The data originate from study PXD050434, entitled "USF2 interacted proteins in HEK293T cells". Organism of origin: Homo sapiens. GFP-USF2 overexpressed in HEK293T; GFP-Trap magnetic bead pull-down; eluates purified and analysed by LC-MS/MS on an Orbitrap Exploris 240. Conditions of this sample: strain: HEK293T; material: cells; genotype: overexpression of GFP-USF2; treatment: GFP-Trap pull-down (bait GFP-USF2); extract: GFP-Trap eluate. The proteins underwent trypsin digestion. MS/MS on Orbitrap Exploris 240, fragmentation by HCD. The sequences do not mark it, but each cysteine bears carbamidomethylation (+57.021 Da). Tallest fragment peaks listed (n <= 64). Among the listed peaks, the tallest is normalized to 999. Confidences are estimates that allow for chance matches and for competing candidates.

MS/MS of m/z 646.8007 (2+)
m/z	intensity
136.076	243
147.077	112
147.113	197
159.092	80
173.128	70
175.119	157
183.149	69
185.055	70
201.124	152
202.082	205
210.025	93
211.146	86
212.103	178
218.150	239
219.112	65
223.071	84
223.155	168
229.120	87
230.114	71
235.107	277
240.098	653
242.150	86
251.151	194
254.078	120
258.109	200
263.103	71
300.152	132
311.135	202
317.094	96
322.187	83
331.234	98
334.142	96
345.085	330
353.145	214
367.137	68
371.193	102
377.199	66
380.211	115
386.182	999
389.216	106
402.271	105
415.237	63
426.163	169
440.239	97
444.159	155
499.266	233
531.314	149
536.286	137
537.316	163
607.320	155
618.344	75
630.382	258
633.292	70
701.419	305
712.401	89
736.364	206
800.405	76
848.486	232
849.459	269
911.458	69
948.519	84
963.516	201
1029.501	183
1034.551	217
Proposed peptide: SN[Ammonia-loss]CVLEAFGNAK (moderate)
Measured neutral mass: 1291.587 Da
What each peak is: 147.113 [y1+]; 185.055 [b2+]; 201.124 [y2-NH3+]; 218.150 [y2+]; 317.094 [a3+]; 345.085 [b3+]; 389.216 [y4+]; 444.159 [b4+]; 536.286 [y5+]; 607.320 [y6+]; 736.364 [y7+]; 849.459 [y8+]; 948.519 [y9+]